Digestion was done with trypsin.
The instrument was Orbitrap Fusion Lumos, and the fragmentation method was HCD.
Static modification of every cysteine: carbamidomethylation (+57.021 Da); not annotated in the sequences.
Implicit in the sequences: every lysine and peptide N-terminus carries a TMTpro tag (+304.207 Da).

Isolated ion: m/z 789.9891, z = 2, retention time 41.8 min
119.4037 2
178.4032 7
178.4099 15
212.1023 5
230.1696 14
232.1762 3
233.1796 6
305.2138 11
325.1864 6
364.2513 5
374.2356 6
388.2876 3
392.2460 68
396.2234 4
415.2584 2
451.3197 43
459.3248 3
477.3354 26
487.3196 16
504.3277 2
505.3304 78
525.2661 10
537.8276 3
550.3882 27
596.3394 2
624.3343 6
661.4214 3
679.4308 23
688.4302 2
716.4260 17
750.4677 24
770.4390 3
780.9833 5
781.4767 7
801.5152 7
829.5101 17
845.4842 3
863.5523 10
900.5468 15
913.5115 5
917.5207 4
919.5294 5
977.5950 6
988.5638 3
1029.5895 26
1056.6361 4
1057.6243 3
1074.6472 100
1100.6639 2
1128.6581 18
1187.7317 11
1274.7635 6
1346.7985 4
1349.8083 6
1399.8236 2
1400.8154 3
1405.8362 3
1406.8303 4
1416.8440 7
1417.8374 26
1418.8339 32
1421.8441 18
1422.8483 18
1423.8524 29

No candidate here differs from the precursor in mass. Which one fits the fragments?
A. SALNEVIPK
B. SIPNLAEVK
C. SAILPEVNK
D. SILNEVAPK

The answer is B, SIPNLAEVK.

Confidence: high, 99%
Annotated peaks: 451.32 (y1), 550.39 (y2), 679.43 (y3), 750.47 (y4), 863.55 (y5), 977.60 (y6), 1074.65 (y7), 537.83 (y7(2+)), 1187.73 (y8), 392.25 (b1), 505.33 (b2), 716.43 (b4), 829.51 (b5), 900.55 (b6), 1029.59 (b7), 1128.66 (b8), 661.42 (y3-H2O), 1056.64 (y7-H2O), 1057.62 (y7-NH3), 487.32 (b2-H2O), 364.25 (a1), 477.34 (a2), 688.43 (a4), 801.52 (a5), 1100.66 (a8), 780.98 (p-H2O(2+)), 781.48 (p-NH3(2+)), 212.10 (int(PN)), 325.19 (int(IPN)), 396.22 (int(PNLA)), 525.27 (int(PNLAE)), 624.33 (int(PNLAEV)), 305.21 (cleaved tag)